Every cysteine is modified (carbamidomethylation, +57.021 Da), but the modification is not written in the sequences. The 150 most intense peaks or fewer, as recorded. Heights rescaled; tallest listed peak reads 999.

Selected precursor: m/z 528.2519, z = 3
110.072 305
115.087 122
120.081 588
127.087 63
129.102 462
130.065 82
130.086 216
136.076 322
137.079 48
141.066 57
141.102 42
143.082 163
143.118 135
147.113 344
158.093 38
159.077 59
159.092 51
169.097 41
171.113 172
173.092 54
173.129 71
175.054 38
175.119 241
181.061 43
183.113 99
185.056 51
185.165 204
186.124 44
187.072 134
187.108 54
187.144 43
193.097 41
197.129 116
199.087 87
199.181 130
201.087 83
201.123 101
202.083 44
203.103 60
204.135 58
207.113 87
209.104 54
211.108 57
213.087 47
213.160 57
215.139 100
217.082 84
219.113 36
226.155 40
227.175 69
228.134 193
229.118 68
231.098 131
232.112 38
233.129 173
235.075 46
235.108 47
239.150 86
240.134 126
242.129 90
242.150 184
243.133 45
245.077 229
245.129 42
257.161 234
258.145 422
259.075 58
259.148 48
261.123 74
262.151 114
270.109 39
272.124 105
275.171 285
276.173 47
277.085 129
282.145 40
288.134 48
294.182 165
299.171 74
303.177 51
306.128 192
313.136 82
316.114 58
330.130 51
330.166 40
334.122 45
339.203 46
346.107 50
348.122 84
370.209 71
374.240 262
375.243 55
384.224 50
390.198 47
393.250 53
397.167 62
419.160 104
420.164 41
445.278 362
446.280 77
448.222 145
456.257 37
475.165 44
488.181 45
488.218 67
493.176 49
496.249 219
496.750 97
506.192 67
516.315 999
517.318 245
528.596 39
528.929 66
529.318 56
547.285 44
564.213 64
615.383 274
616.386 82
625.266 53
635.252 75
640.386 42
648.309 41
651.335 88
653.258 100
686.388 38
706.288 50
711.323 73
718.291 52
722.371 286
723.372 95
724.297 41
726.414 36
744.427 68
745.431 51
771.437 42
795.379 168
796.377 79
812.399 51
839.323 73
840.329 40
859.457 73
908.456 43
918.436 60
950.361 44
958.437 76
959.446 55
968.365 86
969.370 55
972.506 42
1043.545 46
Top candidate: AAEM[+15.9949]SFADEVAAVQK
Match confidence: 0.99
Calculated monoisotopic mass: 1581.7345 Da
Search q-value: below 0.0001
Protein match: Elongation factor Ts (tsf, B6EK56)
Organism: Aliivibrio salmonicida
Neutral mass: 1581.734 Da
Order taken from the database: none
Fragment ions: 516.315 -> y5+, 120.081 -> immonium F, 129.102 -> y1-H2O+, 258.145 -> y2-NH3+, 445.278 -> y4+, 147.113 -> y1+, 275.171 -> y2+, 615.383 -> y6+, 374.240 -> y3+, 517.318 -> y5+ 13C, 257.161 -> y2-H2O+, 130.086 -> y1-NH3+, 242.150 -> internal VAA, 143.082 -> b2+, 115.087 -> a2+, 272.124 -> b3+, 419.160 -> b4+, 653.258 -> b6+, 968.365 -> b9+, 348.122 -> internal AEM[+15.9949], 616.386 -> y6+ 13C, 446.280 -> y4+ 13C, 635.252 -> b6-H2O+, 299.171 -> internal AVQ, 839.323 -> b8+, 859.457 -> y8+, 370.209 -> internal AAVQ, 744.427 -> y7+, 506.192 -> b5+, 316.114 -> internal ADE, 375.243 -> y3+ 13C, 969.370 -> b9+ 13C, 625.266 -> a6+, 745.431 -> y7+ 13C, 706.288 -> b7-H2O+, 259.148 -> y2-NH3+ 13C, 276.173 -> y2+ 13C, 488.181 -> b5-H2O+, 950.361 -> b9-H2O+, 724.297 -> b7+, 420.164 -> b4+ 13C, 840.329 -> b8+ 13C, 726.414 -> y7-H2O+

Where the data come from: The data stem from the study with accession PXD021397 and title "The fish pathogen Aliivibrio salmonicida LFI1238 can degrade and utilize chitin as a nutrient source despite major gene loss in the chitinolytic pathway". The sample originates from Aliivibrio salmonicida LFI1238. Sample details: strain: LFI1238; medium: minimal medium with 1% beta-chitin as sole carbon source; time: mid-exponential phase. Cleaved with trypsin. Instrument used: Q Exactive. Fragmentation used: HCD.